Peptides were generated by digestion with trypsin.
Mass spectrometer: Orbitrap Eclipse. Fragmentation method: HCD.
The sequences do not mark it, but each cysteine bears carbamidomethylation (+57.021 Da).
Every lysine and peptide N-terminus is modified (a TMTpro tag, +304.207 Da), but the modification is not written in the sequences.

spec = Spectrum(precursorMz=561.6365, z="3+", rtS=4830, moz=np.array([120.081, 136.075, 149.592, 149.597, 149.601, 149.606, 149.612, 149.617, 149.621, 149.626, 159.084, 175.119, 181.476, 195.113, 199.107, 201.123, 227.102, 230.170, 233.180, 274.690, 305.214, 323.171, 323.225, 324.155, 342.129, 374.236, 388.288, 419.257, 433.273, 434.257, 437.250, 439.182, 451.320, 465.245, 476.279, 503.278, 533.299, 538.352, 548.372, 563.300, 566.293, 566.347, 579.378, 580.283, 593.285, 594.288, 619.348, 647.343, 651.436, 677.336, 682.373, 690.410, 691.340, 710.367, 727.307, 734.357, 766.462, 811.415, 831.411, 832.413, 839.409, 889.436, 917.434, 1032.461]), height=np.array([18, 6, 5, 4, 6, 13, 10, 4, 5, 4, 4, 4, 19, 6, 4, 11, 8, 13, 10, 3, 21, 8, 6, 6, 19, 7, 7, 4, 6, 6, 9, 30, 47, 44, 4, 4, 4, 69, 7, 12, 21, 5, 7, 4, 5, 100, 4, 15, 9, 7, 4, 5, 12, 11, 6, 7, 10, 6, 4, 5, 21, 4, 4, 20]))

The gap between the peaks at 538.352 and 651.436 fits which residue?
The residue matching the gap of 113.084 is leucine or isoleucine (L/I), residue mass 113.084.

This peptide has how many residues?
It contains 9 residues.

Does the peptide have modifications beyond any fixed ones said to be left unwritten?
No, there is none to report.

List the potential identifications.
#1 CEPPEDISK - 0.99

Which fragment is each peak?
195.113 internal-PP, 199.107 internal-EP-CO, 201.123 internal-IS, 227.102 internal-EP, 305.214 cleaved tag, 324.155 internal-EPP, 342.129 internal-PED, 437.250 a1, 439.182 internal-PPED, 451.320 y1, 465.245 b1, 538.352 y2, 566.293 a2, 594.288 b2, 651.436 y3, 691.340 b3, 766.462 y4, 889.436 a5, 917.434 b5, 1032.461 b6

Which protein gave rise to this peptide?
MAP7 domain-containing protein 2 (Map7d2, A2AG50, Mus musculus), residues 320 to 328.